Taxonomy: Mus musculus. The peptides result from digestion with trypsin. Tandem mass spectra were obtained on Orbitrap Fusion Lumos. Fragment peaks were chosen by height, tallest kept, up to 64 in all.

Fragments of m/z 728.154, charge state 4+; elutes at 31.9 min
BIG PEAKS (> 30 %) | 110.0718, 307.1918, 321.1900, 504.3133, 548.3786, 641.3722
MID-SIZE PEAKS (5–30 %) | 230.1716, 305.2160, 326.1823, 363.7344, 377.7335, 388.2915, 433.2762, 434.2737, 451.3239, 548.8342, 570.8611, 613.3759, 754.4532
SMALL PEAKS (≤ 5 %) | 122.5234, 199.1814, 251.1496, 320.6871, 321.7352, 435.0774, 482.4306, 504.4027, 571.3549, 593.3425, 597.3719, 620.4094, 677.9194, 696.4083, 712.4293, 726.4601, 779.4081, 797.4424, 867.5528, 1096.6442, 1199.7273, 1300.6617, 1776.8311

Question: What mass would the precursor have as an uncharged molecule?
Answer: From (m/z − 1.00728) × 4 we get 2908.587 Da.

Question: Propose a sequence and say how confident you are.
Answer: [+304.2071]-QAHILLDC[+57.0215]GEDNVC[+57.0215]K[+304.2071]PK[+304.2071] (almost certain)

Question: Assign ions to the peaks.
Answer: b3++ at 321.19, imm H at 110.07, b2 at 504.31, b3 at 641.37, y2 at 548.38, b4++ at 377.73, b5++ at 434.27, b1 at 433.28, y1 at 451.32, a3 at 613.38, whole tag at 305.22, b4 at 754.45, y4++ at 570.86, b5 at 867.55, a4 at 726.46, internal C[+57.0215]K[+304.2071] at 593.34, internal HI at 251.15

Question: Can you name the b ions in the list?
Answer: b1, b2, b3, b4 and b5.